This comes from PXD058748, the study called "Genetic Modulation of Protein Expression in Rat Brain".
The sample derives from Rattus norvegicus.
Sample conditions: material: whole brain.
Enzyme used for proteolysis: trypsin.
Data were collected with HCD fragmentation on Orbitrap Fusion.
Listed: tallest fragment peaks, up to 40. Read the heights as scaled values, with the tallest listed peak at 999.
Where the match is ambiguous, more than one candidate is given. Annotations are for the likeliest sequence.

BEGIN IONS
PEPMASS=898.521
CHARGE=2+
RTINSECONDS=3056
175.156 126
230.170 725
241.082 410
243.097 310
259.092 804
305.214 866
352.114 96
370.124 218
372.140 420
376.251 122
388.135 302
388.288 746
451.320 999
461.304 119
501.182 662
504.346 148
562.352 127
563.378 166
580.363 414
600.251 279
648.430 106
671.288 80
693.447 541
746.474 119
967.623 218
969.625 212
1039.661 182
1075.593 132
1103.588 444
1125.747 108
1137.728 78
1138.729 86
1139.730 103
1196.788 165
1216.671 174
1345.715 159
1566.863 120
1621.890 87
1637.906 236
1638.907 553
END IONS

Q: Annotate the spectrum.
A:
241.082	internal-EE-H2O
243.097	b2
259.092	internal-EE
305.214	whole tag
370.124	internal-EEE-H2O
372.140	b3
388.135	internal-EEE
451.320	y1
501.182	b4
504.346	internal-AK[TMTpro]
562.352	y2-H2O
580.363	y2
600.251	b5
648.430	y6(2+)
671.288	b6
693.447	y3
746.474	internal-AK[TMTpro]LE
1075.593	a7
1103.588	b7
1125.747	y4
1196.788	y5
1216.671	b8
1345.715	b9

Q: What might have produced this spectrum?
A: [Acetyl]-AEEEVAK[TMTpro]LEK[TMTpro]
Match probability: 99%

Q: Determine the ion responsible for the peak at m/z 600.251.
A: m/z 600.251 corresponds to b5, i.e. the first 5 residues (AEEEV), charge 1+.

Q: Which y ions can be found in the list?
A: y1, y2, y3, y4, y5 and y6.